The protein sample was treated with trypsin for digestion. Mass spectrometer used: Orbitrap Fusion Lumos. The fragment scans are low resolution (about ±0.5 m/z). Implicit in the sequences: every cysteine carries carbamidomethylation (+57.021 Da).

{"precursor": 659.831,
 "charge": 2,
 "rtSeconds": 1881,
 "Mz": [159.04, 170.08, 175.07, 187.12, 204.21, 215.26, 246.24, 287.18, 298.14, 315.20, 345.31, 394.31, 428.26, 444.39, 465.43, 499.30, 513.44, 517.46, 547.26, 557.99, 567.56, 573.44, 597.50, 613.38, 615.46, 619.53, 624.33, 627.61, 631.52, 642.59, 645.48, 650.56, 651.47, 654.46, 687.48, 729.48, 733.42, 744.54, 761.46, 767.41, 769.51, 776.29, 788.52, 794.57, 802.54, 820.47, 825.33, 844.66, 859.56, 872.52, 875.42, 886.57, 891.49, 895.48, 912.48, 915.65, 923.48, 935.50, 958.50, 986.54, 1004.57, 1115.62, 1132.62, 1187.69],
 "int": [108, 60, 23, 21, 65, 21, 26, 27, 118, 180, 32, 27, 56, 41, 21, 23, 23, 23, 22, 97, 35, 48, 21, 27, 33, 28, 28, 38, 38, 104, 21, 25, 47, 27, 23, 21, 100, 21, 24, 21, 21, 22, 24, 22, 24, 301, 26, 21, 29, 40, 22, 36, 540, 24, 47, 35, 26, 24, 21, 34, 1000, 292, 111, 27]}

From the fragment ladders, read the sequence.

The 2+ precursor ion, m/z 659.831, has neutral mass 1317.647 Da.

Take water plus a proton (19.018) as the start and read the y series from the C-terminus:
y1 175.07: +156.05 = R
y2 246.24: +71.17 = A
y3 345.31: +99.07 = V
y4 444.39: +99.08 = V
y5 573.44: +129.05 = E
y6 733.42: +159.98 = C(+57.02)
y7 820.47: +87.05 = S
y8 891.49: +71.02 = A
y9 1004.57: +113.08 = L/I
y10 1132.62: +128.05 = K/Q
MH+ exceeds the last y ion by 186.03, corresponding to W

The b-ion series, read from the N-terminus, with a start of 1.007 (one proton):
b2 315.20: +314.19 = tentatively K/Q + W, order unknown
b3 428.26: +113.06 = L/I
b4 499.30: +71.04 = A
b ion 875.42: +376.12 = a stretch of undetermined residues

The peptide in the match is WQLASCEVVAR, at 1317.650 Da by calculation. These steps cannot tell L from I or K from Q.

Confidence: 0.99
Annotation:
  175.07 y1
  246.24 y2
  298.14 b2-NH3
  315.20 b2
  345.31 y3
  428.26 b3
  444.39 y4
  499.30 b4
  557.99 y10-H2O(2+)
  573.44 y5
  733.42 y6
  820.47 y7
  875.42 b7
  891.49 y8
  986.54 y9-H2O
  1004.57 y9
  1115.62 y10-NH3
  1132.62 y10